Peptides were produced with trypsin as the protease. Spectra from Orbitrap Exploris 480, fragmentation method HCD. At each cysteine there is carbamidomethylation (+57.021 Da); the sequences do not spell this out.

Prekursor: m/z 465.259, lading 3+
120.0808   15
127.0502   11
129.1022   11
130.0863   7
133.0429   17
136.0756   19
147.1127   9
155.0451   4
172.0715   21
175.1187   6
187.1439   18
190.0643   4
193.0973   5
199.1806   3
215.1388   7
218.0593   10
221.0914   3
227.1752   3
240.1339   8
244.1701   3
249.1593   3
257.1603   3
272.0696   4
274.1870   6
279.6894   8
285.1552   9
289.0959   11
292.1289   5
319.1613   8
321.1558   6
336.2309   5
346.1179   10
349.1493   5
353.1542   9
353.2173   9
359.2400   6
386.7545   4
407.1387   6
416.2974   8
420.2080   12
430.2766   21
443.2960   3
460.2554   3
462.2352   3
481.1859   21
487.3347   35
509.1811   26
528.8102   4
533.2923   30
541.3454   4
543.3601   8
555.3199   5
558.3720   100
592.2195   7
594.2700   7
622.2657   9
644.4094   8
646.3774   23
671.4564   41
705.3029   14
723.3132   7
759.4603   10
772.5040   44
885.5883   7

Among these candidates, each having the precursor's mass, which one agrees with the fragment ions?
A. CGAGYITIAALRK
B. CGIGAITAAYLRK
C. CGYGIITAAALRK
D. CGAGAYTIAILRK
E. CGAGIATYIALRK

Choice A (CGAGYITIAALRK). Tally of matched b and y ions: 18 for A, 3 for B, 7 for C, 5 for D and 7 for E.

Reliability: firm, 99%
Peaks accounted for:
129.1022 y(1)-H2O
130.0863 y(1)-NH3
133.0429 a(1)
136.0756 Imm-Y
147.1127 y(1)
187.1439 IT-CO internal
190.0643 a(2)
193.0973 GY-CO internal
215.1388 IT internal
218.0593 b(2)
221.0914 GY internal
244.1701 y(4)++
279.6894 y(5)++
289.0959 b(3)
292.1289 AGY internal
336.2309 y(6)++
346.1179 b(4)
349.1493 GAGY internal
386.7545 y(7)++
416.2974 y(3)
443.2960 y(8)++
481.1859 a(5)
487.3347 y(4)
509.1811 b(5)
541.3454 y(5)-NH3
558.3720 y(5)
594.2700 a(6)
622.2657 b(6)
671.4564 y(6)
705.3029 b(7)-H2O
723.3132 b(7)
772.5040 y(7)
885.5883 y(8)